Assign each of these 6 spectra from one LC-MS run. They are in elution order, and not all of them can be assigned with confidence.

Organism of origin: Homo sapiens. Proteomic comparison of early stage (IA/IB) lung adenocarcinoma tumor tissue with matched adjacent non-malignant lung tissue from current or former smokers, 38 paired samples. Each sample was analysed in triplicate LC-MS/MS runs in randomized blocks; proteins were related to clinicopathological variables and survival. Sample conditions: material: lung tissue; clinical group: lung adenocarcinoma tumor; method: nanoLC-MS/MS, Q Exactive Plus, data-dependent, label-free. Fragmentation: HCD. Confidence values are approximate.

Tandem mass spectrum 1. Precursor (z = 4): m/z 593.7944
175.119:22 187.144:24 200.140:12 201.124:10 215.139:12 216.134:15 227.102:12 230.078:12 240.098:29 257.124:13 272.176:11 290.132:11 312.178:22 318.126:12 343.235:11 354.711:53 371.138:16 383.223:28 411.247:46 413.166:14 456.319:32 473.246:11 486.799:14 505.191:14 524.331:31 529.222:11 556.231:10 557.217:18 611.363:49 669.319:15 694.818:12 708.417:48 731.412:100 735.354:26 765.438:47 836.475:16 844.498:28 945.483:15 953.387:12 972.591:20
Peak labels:
- y(1) +R, 175.119
- y(2) +H, 312.178
- y(3) +V, 411.247
- y(4) +I, 524.331
- y(5) +S, 611.363
- y(6) +P, 708.417
- y(6)^2, 354.711
- y(7) +G, 765.438
- y(7)^2, 383.223
- y(8) +A, 836.475
- y(13)^2, 735.354
- b(2) +QQ, 257.124
- b(2)-17, 240.098
- b(3)-17, 371.138
- b(4)-18, 556.231
- b(4)-17, 557.217
- b(5)-18, 669.319
- b(11)-18^2, 694.818
- int IS, 201.124
- int SK, 216.134
- int PE, 227.102
- int MW-28, 290.132
- int MW, 318.126
- int PEYD, 505.191
Top hit: QQMWISKPEYDEAGPSIVHR isolated at M+1
ID confidence: 90%
Molecular formula: C105H159N29O32S
Share of listed intensity explained: 63%
Backbone bonds with an ion: 10 of 19
Source protein: Actin, gamma-enteric smooth muscle (ACTG2, P63267)
Species: Homo sapiens
Measured neutral mass: 2371.148 Da (M+1 peak)

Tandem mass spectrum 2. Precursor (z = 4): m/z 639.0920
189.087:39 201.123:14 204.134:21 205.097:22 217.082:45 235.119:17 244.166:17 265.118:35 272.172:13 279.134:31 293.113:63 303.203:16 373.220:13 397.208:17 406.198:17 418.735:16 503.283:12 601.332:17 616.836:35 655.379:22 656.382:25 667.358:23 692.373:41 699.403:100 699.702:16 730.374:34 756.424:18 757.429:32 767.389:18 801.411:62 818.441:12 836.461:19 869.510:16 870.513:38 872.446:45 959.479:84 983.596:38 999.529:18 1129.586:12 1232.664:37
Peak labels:
- y(2) +GK, 204.134
- y(3) +V, 303.203
- y(5) +AE, 503.283
- y(7) +PV, 699.403
- y(8) +H, 836.461
- y(8)^2, 418.735
- y(12), 1232.664
- y(12)^2, 616.836
- y(13)^2 +T, 667.358
- b(2) +SE, 217.082
- b(6), 692.373
- b(14)^2, 767.389
- a(2), 189.087
- int PH, 235.119
- int PDLA, 397.208
Top hit: SELKPHINGPFTPDLAHPVAEVGK
ID confidence: 90%
Molecular formula: C116H181N31O34
Error: +0.1 ppm
Share of listed intensity explained: 39%
Backbone bonds with an ion: 10 of 23
Source protein: Aconitate hydratase, mitochondrial (ACO2, Q99798)
Species: Homo sapiens
Measured neutral mass: 2552.339 Da

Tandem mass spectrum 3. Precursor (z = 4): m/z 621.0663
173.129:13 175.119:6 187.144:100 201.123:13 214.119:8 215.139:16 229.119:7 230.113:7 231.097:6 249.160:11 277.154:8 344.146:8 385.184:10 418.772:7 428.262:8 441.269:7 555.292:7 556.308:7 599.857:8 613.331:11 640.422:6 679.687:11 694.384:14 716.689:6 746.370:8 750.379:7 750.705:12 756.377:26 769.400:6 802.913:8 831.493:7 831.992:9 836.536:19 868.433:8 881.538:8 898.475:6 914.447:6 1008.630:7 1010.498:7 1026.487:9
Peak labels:
- y(3) +HQT, 385.184
- y(5) +GL, 555.292
- y(9), 1026.487
- y(14)^2, 769.400
- y(18)^3, 679.687
- y(20)^3 +DD, 756.377
- b(2) +TI, 215.139
- b(16)^2, 914.447
- y(2)-18, 230.113
- y(2)-17, 231.097
- y(7)-18, 750.379
- a(2), 187.144
- int ID-28, 201.123
- int NV, 214.119
- int ID, 229.119
- int IDD, 344.146
Top hit: TIDDLEEKLAQAKEENVGLHQT
ID confidence: 90%
Molecular formula: C105H173N29O40
Error: -1.4 ppm
Share of listed intensity explained: 54%
Backbone bonds with an ion: 7 of 21
Source protein: Tropomyosin alpha-4 chain (TPM4, P67936)
Species: Homo sapiens
Measured neutral mass: 2480.236 Da

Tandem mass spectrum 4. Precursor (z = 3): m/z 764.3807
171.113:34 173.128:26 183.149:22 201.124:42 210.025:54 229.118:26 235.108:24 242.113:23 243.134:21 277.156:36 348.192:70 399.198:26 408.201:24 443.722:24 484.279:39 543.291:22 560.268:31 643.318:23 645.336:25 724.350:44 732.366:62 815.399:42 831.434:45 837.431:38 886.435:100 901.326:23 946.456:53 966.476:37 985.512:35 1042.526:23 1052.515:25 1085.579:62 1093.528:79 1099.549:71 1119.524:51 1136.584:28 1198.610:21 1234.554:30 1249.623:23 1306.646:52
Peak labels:
- y(6), 645.336
- y(7) +S, 732.366
- y(8) +V, 831.434
- y(9) +D, 946.456
- y(10) +F, 1093.528
- y(12) +GV, 1249.623
- y(13) +G, 1306.646
- b(7), 643.318
- b(9) +TA, 815.399
- b(9)^2, 408.201
- b(10) +A, 886.435
- b(10)^2, 443.722
- b(11) +V, 985.512
- b(12) +G, 1042.526
- b(13) +G, 1099.549
- b(14) +V, 1198.610
- y(2)-18, 171.113
- b(9)-18^2, 399.198
Top hit: RGTGGVDTAAVGGVFDVSNADRLG
ID confidence: 90%
Molecular formula: C95H155N31O35
Error: -4.3 ppm
Share of listed intensity explained: 50%
Backbone bonds with an ion: 11 of 23
Source protein: Creatine kinase B-type (CKB, P12277)
Species: Homo sapiens
Measured neutral mass: 2290.120 Da

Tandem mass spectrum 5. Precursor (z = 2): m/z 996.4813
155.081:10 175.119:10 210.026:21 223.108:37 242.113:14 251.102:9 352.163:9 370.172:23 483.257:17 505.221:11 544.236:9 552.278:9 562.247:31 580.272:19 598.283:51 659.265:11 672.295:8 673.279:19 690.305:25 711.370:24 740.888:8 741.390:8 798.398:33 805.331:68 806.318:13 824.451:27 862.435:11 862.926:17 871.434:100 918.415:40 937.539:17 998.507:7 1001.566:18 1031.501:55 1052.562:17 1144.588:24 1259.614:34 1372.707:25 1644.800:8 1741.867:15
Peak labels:
- y(4), 505.221
- y(5) +G, 562.247
- y(6) +Q, 690.305
- y(7) +D, 805.331
- y(8) +I, 918.415
- y(9) +L, 1031.501
- y(10) +I, 1144.588
- y(11) +D, 1259.614
- y(12) +L, 1372.707
- y(15) +GSQ, 1644.800
- y(16) +P, 1741.867
- y(16)^2, 871.434
- b(2) +SY, 251.102
- y(5)-18, 544.236
- y(6)-18, 672.295
- y(6)-17, 673.279
- y(16)-18^2, 862.435
- y(16)-17^2, 862.926
- a(2), 223.108
- int PG, 155.081
- int PGS, 242.113
- int PGSQ, 370.172
- int PGSQL, 483.257
- int PGSQLD, 598.283
Top hit: SYPGSQLDILIDQGKDDQ
ID confidence: 99%
Molecular formula: C85H134N22O33
Error: -0.2 ppm
Share of listed intensity explained: 72%
Backbone bonds with an ion: 11 of 17
Source protein: S-formylglutathione hydrolase (ESD, P10768)
Species: Homo sapiens
Measured neutral mass: 1990.948 Da

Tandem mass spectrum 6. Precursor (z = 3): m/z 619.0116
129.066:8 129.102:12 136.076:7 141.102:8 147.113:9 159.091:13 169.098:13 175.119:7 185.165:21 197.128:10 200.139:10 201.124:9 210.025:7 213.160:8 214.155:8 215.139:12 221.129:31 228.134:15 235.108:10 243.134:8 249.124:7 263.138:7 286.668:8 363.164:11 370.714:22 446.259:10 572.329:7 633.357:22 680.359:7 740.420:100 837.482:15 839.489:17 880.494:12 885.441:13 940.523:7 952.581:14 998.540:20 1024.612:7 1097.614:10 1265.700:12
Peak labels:
- y(1) +R, 175.119
- y(4) +HIF, 572.329
- y(4)^2, 286.668
- y(6) +PA, 740.420
- y(6)^2, 370.714
- y(7) +V, 839.489
- y(8) +L, 952.581
- b(2) +Q[Deamidated]L, 243.134
- b(8)-18, 885.441
- b(9)-18, 998.540
- b(12)-18, 1265.700
- a(2), 215.139
- int PA-28, 141.102
- int PA, 169.098
- int LV-28, 185.165
- int VP, 197.128
- int LN-28, 200.139
- int LV, 213.160
- int LN, 228.134
Top hit: Q[Deamidated]LNFQTGLLVPAHIFR
ID confidence: 55%
Close rivals: QLN[Deamidated]FQTGLLVPAHIFR, probability 25%; QLNFQ[Deamidated]TGLLVPAHIFR, probability 10%
Too few site-determining ions to place the modification firmly.
Source protein: Fibulin-2 (FBLN2, P98095)
Species: Homo sapiens
Measured neutral mass: 1854.013 Da